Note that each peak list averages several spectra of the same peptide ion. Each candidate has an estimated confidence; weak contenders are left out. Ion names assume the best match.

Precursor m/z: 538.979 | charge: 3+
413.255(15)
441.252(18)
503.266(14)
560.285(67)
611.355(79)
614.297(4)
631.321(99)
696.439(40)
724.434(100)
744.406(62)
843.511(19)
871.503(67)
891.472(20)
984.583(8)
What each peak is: {"y4": 503.266, "y5": 560.285, "y6": 631.321, "y7": 744.406, "y8": 891.472, "b5": 441.252, "b7": 611.355, "b8": 724.434, "b9": 871.503, "b10": 984.583, "y6-NH3": 614.297, "a5": 413.255, "a8": 696.439, "a9": 843.511}
Peptide call: RGGGILGLFLAGWAAR
Confidence: 90%
Other contenders: none
Mods: none; Monoisotopic mass: 1613.9154 Da; Stretches of unproven order: R1-I5, L6-G7, W13-R16

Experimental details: The sample originates from Zea mays. Tandem mass spectra were obtained by CID.